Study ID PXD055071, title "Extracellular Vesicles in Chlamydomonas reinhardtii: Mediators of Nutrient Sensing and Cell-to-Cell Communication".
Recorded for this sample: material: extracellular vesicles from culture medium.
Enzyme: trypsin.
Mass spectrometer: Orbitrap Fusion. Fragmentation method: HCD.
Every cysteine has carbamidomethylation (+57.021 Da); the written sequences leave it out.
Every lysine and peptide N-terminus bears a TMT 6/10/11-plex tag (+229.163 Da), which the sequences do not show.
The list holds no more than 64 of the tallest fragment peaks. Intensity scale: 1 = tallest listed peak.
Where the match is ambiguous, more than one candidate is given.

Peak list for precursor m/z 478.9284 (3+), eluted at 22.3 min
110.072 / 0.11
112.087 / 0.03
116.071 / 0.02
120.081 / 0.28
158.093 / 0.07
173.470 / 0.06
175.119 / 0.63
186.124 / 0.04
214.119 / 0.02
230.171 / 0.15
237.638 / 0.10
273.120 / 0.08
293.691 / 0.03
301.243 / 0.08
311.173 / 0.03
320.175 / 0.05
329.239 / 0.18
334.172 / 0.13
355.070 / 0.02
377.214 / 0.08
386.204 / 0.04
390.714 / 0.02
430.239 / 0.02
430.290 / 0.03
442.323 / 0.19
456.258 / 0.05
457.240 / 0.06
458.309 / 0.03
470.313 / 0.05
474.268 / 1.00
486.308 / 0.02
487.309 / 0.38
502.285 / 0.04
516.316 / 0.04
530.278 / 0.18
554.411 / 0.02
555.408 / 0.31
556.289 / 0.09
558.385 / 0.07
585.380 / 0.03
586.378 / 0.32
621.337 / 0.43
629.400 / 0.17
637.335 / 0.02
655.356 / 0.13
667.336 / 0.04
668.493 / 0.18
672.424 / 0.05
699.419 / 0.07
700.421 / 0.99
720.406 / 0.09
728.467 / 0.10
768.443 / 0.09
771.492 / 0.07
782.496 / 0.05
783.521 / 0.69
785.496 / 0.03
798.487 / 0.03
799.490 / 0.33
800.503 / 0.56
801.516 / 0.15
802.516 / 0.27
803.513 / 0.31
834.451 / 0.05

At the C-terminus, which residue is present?
R (arginine).

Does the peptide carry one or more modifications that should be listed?
Modified: yes (deamidation on N1).

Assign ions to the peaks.
175.119 y1 +R; 556.289 y4 +FFS; 655.356 y5 +V; 768.443 y6 +L; 530.278 b4; 667.336 b5 +H; 334.172 b5(2+); 390.714 b6(2+) +L; 158.093 y1-NH3; 502.285 a4; 110.072 immonium H; 112.087 immonium R-NH3; 120.081 immonium F; 230.171 intact tag

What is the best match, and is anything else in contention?
* N(+0.98)GGAHLVFFSR (85%)
* anything else (15%)

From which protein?
glutathione transferase (CHLRE_17g742450v5, A0A2K3CRT9), residues 116 to 126.

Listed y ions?
y1, y4, y5 and y6.

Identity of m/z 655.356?
The peak at m/z 655.356 is y5: the last 5 residues (VFFSR), charge 1+.

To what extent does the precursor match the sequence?
m/z calculated: 478.9279. Resulting error: +1.1 ppm.